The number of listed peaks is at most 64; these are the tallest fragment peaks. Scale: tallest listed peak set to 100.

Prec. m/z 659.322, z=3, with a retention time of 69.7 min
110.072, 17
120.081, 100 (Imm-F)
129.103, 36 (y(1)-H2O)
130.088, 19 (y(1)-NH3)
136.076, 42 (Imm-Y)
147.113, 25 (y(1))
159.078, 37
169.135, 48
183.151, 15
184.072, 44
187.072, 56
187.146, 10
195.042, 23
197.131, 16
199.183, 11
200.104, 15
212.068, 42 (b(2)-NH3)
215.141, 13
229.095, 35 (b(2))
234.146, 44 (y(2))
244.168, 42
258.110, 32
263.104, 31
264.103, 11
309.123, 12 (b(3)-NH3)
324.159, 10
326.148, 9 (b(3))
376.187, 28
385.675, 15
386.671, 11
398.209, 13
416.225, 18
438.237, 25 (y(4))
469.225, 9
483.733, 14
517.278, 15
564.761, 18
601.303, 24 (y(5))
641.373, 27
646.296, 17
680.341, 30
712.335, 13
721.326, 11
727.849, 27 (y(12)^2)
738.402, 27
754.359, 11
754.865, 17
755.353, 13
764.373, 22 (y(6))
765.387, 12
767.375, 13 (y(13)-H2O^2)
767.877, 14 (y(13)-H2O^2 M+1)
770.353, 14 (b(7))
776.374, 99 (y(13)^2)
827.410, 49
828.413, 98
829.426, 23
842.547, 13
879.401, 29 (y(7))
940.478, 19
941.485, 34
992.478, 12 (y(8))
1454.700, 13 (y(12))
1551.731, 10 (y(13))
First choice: NNPVPPELTLDYYGFSK, carrying a sodium ion in place of a proton (+21.982 Da) at an undetermined site
Est. probability: 0.90
Protein match: 2-oxoglutarate dehydrogenase, mitochondrial (KGD1, P20967) | Precursor neutral mass: 1974.944 Da

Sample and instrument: Biological source: Saccharomyces cerevisiae. The digestion used trypsin. Fragmentation was done with HCD.